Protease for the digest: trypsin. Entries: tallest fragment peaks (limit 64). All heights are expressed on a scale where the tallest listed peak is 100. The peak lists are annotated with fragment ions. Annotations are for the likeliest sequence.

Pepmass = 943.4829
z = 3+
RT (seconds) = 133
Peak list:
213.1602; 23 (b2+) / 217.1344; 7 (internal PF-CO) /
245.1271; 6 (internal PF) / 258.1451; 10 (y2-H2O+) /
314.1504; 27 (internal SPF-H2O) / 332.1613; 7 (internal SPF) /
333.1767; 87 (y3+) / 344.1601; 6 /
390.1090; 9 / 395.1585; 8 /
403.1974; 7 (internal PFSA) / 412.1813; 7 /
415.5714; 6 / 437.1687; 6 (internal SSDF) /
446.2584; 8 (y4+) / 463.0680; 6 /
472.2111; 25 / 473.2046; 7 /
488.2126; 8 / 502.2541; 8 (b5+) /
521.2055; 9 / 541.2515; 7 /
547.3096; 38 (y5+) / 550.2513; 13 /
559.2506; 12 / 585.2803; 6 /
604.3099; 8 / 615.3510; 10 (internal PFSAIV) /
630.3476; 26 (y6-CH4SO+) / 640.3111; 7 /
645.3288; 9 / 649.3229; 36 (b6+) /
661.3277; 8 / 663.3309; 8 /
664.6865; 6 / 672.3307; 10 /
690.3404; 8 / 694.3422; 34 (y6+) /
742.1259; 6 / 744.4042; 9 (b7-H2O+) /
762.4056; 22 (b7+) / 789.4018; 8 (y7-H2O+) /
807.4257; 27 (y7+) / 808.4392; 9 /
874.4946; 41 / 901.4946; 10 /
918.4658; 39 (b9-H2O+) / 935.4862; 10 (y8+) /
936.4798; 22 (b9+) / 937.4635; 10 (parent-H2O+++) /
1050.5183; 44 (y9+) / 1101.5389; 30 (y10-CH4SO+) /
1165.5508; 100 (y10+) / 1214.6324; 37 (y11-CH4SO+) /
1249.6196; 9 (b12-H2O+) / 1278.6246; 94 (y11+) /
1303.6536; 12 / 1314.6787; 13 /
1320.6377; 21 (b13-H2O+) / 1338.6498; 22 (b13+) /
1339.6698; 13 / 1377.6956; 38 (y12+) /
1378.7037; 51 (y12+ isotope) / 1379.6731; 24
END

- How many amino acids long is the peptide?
  26 amino acid residues.

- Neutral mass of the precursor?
  Subtract 1.00728 from the m/z and multiply the result by 3: 2827.427 Da.

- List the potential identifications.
  LVSSDFISSPFSAIVIDDQIM(ox)TIGEK
ID confidence: secure
Other possibilities: none in contention

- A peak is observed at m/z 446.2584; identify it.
  The peak at m/z 446.2584 is assigned to y4+, which represents the last 4 residues (IGEK), charge 1+.